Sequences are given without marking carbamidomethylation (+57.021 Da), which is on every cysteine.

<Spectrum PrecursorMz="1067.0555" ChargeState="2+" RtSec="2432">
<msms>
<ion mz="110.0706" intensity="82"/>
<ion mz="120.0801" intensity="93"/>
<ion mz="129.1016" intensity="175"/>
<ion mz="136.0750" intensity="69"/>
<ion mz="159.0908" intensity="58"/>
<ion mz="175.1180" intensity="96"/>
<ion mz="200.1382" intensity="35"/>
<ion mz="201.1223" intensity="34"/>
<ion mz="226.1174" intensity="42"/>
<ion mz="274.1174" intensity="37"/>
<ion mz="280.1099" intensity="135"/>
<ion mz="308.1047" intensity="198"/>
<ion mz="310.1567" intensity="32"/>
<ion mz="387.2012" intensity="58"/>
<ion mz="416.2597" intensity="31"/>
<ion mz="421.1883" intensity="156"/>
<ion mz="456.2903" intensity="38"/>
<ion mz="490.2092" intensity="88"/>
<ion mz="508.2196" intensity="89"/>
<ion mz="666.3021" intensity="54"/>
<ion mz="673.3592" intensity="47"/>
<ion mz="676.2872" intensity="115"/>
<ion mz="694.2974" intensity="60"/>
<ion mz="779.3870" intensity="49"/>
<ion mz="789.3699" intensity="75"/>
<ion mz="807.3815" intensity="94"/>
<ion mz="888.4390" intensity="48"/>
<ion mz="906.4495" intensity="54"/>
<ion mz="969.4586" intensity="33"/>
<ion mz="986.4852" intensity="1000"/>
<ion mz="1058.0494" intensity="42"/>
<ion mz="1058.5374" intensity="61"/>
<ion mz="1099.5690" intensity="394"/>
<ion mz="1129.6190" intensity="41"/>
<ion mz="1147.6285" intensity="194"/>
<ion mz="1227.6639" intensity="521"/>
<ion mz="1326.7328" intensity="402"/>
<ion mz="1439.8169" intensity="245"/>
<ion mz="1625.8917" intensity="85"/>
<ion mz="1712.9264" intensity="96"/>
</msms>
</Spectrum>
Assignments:
y1 +R: 175.1180
y3 +QL: 416.2597
y5 +QE: 673.3592
y8 +PSE: 986.4852
y9 +I: 1099.5690
y10 +K: 1227.6639
y11 +V: 1326.7328
y12 +L: 1439.8169
y13 +W: 1625.8917
y14 +S: 1712.9264
b2 +CF: 308.1047
b3 +L: 421.1883
b4 +S: 508.2196
b5 +W: 694.2974
b6 +L: 807.3815
b7 +V: 906.4495
b9 +KI: 1147.6285
y8-NH3: 969.4586
b4-H2O: 490.2092
b5-H2O: 676.2872
b6-H2O: 789.3699
b7-H2O: 888.4390
b9-H2O: 1129.6190
a2: 280.1099
a5: 666.3021
a6: 779.3870
prec-H2O^2: 1058.0494
prec-NH3^2: 1058.5374
internal LS: 201.1223
internal SW: 274.1174
internal LSW: 387.2012
imm. F: 120.0801
imm. W: 159.0908
Interpretation: CFLSWLVKIPSEQEQLR
How sure: 0.99
Chemical formula: C97H153N25O27S | Calculated monoisotopic mass: 2132.1088 Da | Precursor mass error: -5.8 ppm | Intensity explained: 91% | Bonds covered: 11 of 16 | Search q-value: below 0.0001 | Protein's organism: Homo sapiens | Precursor neutral mass: 2132.096 Da

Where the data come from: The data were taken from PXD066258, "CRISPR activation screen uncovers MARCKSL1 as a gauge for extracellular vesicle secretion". organism=Homo sapiens. The sample was digested using trypsin. Tandem mass spectra were obtained by HCD.